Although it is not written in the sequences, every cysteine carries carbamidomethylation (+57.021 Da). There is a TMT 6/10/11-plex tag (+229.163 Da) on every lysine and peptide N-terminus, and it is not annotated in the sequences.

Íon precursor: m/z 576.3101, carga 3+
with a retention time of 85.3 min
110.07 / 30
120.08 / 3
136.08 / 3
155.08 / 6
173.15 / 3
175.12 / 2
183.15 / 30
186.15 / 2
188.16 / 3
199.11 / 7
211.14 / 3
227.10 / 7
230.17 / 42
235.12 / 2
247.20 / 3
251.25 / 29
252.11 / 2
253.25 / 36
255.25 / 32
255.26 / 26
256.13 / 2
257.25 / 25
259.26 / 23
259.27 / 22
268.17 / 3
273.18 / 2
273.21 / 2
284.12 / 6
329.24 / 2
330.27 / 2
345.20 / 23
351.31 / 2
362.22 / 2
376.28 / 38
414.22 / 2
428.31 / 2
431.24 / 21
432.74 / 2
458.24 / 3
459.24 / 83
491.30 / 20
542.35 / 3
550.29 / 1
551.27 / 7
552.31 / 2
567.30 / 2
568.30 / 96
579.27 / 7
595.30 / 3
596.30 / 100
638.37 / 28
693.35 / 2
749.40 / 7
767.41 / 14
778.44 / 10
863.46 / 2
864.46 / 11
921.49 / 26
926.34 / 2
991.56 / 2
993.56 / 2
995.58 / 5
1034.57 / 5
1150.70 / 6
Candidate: DNHPIGPEFDK - 0.99
Modifications: only the fixed ones
Theoretical neutral mass: 1725.9092 Da
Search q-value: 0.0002
Protein match: Ig-like domain-containing protein (MGAL_10B063123, A0A8B6C7W9)
Protein positions: 60-70
Residues the ladder does not order: none
Assigned peaks: [(596.30, "b3+"), (568.30, "a3+"), (459.24, "b2+"), (230.17, "intact tag"), (376.28, "y1+"), (183.15, "internal PI-CO"), (110.07, "imm H"), (638.37, "y3+"), (921.49, "y6+"), (345.20, "b1+"), (431.24, "a2+"), (491.30, "y2+"), (767.41, "y4+"), (864.46, "y5+"), (199.11, "internal PE-CO"), (227.10, "internal PE"), (749.40, "y4-H2O+"), (579.27, "b3-NH3+"), (284.12, "internal GPE"), (155.08, "internal GP"), (1034.57, "y7+"), (268.17, "internal PIG"), (211.14, "internal PI"), (120.08, "imm F"), (693.35, "b4+"), (235.12, "internal HP"), (252.11, "internal NH"), (432.74, "y5++"), (863.46, "b6+")]

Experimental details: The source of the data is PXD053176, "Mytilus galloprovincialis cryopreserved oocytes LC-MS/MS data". Sample source (organism): Mytilus galloprovincialis. Conditions of this sample: material: oocytes; multiplexed conditions: seawater control, DMSO 1.5 M, ethylene glycol 1.5 M, each cryoprotectant with flash freezing or monitored slow freezing; fraction: 3. Digestion: trypsin. Spectrometer: LTQ Orbitrap Elite.